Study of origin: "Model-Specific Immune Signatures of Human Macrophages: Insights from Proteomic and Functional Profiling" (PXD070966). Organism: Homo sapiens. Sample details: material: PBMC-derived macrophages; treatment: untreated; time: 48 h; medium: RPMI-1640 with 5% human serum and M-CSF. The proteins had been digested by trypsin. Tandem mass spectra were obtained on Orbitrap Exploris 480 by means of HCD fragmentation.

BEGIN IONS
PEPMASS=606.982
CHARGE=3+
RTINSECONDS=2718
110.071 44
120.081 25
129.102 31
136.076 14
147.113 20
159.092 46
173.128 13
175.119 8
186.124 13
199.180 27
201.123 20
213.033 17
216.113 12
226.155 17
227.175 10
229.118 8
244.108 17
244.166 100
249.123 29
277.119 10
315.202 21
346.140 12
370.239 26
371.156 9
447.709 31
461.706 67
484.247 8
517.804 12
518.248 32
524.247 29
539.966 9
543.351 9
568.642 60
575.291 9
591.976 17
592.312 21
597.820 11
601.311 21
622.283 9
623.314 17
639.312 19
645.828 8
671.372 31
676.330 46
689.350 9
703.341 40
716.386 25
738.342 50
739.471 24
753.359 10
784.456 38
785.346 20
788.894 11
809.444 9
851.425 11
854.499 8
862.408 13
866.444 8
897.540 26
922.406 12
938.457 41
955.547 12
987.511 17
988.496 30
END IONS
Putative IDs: {"DSK(cam)AYYHLLEQVAPK": 0.70}
Observed mass: 1817.924 Da
Assigned peaks: y2 244.166, b7^2 461.706, y14^3 568.642, immonium H 110.071, b11^2 703.341, y7 784.456, b8^2 518.248, y6 671.372, y1-18 129.102, y8 897.540, y12^2 716.386, y3 315.202, parent-17^3 601.311, b6 785.346, y1 147.113, b10^2 639.312, y2-18 226.155, immonium Y 136.076, y9^2 517.804, b7 922.406, b5 622.283, b3-17 371.156